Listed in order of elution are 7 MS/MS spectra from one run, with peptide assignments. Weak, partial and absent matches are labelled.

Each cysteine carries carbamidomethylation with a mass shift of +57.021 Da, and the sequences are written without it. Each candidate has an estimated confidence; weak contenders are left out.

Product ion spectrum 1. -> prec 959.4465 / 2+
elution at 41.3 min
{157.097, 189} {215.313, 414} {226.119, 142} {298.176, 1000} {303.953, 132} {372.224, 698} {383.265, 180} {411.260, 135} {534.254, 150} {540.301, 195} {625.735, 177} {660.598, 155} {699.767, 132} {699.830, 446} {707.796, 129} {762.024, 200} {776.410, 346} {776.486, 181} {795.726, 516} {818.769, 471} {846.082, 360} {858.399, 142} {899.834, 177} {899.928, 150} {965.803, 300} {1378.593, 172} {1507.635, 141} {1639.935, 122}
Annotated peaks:
y3 +PQK: 372.224
y7: 858.399
y12: 1378.593
y13 +E: 1507.635
b3 +SPL: 298.176
b4 +I: 411.260
b5 +E: 540.301
a2: 157.097
a4: 383.265
Potential peptides:
1) SPLIESTANM[+15.9949]ENN[+0.9840]QPQK (0.35)
2) SPLIESTANM[+15.9949]EN[+0.9840]NQPQK (0.35)
3) SPLIESTANM[+15.9949]ENNQ[+0.9840]PQK (0.15)
The peaks do not settle the modification site.

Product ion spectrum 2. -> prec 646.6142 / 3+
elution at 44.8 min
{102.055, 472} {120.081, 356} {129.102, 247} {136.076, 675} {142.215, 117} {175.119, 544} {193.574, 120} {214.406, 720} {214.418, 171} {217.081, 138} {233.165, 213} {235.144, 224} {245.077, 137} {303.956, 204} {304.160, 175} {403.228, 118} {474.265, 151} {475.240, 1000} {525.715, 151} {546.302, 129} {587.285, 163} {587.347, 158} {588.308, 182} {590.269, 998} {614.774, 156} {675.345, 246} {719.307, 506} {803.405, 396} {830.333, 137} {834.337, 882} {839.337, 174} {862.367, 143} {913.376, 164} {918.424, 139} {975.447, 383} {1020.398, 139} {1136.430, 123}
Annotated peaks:
y1 +R: 175.119
y4 +GGW: 475.240
y5 +D: 590.269
y6 +E: 719.307
y7 +D: 834.337
y9 +GE: 1020.398
y14^2: 839.337
b4: 546.302
b5 +E: 675.345
b6 +Q: 803.405
b7 +N[+0.9840]: 918.424
b8 +G: 975.447
y14-H2O^2: 830.333
a2: 233.165
int. ED-CO: 217.081
int. ED: 245.077
Imm-E: 102.055
Imm-F: 120.081
Potential peptides:
1) IFREEQN[+0.9840]GEDEDGGWR (0.99)

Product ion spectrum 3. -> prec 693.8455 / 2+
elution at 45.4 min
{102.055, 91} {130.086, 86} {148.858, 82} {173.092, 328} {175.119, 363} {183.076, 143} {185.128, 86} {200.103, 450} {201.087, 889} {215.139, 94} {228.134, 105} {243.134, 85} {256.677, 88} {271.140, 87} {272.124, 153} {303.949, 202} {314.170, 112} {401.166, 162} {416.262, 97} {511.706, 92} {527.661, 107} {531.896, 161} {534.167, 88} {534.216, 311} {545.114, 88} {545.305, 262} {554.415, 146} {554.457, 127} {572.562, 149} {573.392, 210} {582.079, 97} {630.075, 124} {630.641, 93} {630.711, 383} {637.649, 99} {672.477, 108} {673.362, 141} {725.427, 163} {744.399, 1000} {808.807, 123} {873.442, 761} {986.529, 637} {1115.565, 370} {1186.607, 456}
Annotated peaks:
y1 +R: 175.119
y3 +LQ: 416.262
y4 +E: 545.305
y5 +Q: 673.362
y6 +A: 744.399
y7 +E: 873.442
y8 +L: 986.529
y9 +E: 1115.565
y10 +A: 1186.607
b2 +AQ[+0.9840]: 201.087
b3 +A: 272.124
b4 +E: 401.166
b2-H2O: 183.076
a2: 173.092
int. AQ: 200.103
int. EL-CO: 215.139
int. EL: 243.134
int. AEL: 314.170
Imm-E: 102.055
Potential peptides:
1) AQ[+0.9840]AELEAQELQR (0.95)

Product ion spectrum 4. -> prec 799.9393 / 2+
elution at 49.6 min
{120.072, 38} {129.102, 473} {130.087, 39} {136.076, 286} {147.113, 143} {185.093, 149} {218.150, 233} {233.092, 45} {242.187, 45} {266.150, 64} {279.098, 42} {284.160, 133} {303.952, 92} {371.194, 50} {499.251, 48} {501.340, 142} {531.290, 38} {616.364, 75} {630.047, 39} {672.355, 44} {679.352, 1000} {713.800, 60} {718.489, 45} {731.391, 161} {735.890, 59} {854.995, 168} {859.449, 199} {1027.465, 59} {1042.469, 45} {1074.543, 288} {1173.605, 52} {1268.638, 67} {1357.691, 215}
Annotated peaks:
y1 +K: 147.113
y2 +A: 218.150
y5 +VAL: 501.340
y6 +D: 616.364
y7 +N[+0.9840]: 731.391
y9 +GA: 859.449
y11 +SQ: 1074.543
y12 +V: 1173.605
y14 +PS: 1357.691
y14^2: 679.352
y15^2 +L: 735.890
b2 +KL: 242.187
b13: 1268.638
y1-H2O: 129.102
y1-NH3: 130.087
int. PS: 185.093
int. PSV-H2O: 266.150
int. PSV: 284.160
int. PSVS: 371.194
int. PSVSQ: 499.251
Potential peptides:
1) KLPSVSQGAN[+0.9840]DVALAK (0.98)

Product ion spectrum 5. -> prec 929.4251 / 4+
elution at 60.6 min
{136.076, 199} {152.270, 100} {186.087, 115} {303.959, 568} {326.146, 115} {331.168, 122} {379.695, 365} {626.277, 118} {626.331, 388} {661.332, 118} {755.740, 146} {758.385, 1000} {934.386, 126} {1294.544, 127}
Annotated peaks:
y5: 661.332
y5^2: 331.168
y6 +P: 758.385
y6^2: 379.695
b2 +GQ: 186.087
b10: 934.386
Imm-Y: 136.076
Potential peptides:
1) GQPGSAYDGTGQPSAAYLSM[+15.9949]SQGAVANANSTPPPYER via the M+1 peak (0.55)

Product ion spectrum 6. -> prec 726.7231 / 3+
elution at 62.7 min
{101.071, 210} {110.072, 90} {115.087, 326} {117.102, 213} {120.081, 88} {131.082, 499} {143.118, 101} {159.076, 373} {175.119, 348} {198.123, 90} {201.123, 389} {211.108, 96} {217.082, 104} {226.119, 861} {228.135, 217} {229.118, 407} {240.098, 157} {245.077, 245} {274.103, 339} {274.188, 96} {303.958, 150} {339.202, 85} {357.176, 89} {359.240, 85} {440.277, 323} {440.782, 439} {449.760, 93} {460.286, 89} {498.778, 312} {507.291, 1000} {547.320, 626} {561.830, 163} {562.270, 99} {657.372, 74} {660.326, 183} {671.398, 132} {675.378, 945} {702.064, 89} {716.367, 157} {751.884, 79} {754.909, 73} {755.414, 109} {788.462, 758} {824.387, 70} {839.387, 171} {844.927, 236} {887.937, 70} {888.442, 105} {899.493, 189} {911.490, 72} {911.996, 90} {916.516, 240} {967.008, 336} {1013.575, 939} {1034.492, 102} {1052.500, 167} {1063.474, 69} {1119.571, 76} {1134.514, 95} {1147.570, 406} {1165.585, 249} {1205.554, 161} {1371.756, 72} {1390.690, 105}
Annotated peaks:
y1 +R: 175.119
y3 +AL: 359.240
y4 +T: 460.286
y5 +S: 547.320
y6 +Q: 675.378
y7 +I: 788.462
y8 +Q: 916.516
y9 +P: 1013.575
y9^2: 507.291
y13: 1371.756
y14^2 +H: 754.909
y17^2 +AEL: 911.490
b2 +VQ: 228.135
b3 +Q[+0.9840]: 357.176
b10: 1052.500
b11 +L: 1165.585
b13 +PQ: 1390.690
y6-H2O: 657.372
y8-NH3: 899.493
y8-H2O^2: 449.760
y9-NH3^2: 498.778
y18-H2O^2: 967.008
b2-NH3: 211.108
b10-H2O: 1034.492
b11-H2O: 1147.570
int. TG-CO: 131.082
int. TG: 159.076
int. PQ-CO: 198.123
int. SL: 201.123
int. PQ: 226.119
int. LPQ: 339.202
Imm-Q: 101.071
Imm-H: 110.072
y14^2 isotope: 755.414
y17^2 isotope: 911.996
Potential peptides:
1) VQQ[+0.9840]AELHTGSLPQIQSTALR (0.50)
2) VQ[+0.9840]QAELHTGSLPQIQSTALR (0.45)
The peaks do not settle the modification site.

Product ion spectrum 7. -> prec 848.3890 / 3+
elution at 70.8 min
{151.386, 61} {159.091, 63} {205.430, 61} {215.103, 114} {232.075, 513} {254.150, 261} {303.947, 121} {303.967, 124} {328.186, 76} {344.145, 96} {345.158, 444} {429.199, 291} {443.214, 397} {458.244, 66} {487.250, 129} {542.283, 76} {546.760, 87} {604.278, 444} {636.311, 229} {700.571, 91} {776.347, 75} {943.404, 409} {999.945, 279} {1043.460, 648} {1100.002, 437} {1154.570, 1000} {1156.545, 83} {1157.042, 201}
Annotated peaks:
y5: 636.311
y9^2: 546.760
y10^2 +D: 604.278
y16^2: 943.404
y17^2 +L: 999.945
y18^2 +S: 1043.460
y19^2 +I: 1100.002
y20^2 +L: 1156.545
b2 +AC: 232.075
b3 +L: 345.158
b4 +I: 458.244
int. DV: 215.103
int. DVE: 344.145
y20^2 isotope: 1157.042
Potential peptides:
1) ACLISLGYDVEN[+0.9840]DRQGDAEFNR (0.90)

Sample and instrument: The origin of the sample is Mus musculus. Sample details: strain: mHippoE-2; material: hippocampal cell line lysate; extract: RNA pulldown, streptavidin-agarose, biotin elution. Digested with trypsin. Data acquired on Q Exactive HF.